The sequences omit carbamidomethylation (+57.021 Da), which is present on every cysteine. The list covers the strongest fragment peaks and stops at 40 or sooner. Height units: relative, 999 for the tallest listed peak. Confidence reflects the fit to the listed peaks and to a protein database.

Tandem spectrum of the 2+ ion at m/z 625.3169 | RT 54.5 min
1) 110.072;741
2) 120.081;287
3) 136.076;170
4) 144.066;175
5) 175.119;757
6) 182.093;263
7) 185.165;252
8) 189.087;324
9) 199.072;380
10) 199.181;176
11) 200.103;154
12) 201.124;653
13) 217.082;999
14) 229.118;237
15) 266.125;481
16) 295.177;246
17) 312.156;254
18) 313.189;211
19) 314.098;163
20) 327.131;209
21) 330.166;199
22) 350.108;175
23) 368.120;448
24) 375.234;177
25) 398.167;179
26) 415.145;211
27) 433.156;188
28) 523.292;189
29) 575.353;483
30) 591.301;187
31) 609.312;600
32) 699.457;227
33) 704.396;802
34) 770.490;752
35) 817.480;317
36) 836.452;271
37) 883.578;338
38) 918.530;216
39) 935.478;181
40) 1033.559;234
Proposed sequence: DTDTLESLSLR, confident, 99%
Elemental formula: C51H88N14O22
Calculated mass: 1248.6198 Da
Mass error: -0.4 ppm
Bonds covered: 7 of 10
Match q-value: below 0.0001
Neutral mass: 1248.619 Da
Fragment annotation:
mz,ion
217.082,b2
704.396,y6
175.119,y1
575.353,y5
199.072,b2-H2O
189.087,a2
817.480,y7
312.156,internal DTL-H2O
1033.559,y9
918.530,y8
415.145,b4-H2O
330.166,internal DTL
433.156,b4
375.234,y3
314.098,b3-H2O

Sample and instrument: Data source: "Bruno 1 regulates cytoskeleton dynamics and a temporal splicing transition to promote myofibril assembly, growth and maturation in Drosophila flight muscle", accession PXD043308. Species: Drosophila melanogaster. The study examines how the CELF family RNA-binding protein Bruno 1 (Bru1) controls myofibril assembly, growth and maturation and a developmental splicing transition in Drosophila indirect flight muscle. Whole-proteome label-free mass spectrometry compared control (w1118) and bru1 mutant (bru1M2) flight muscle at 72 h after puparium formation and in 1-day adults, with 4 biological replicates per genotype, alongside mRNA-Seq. Experimental condition: material: flight muscle. Proteolytic enzyme: trypsin. The mass spectrometer used was Q Exactive HF, with HCD as the fragmentation method.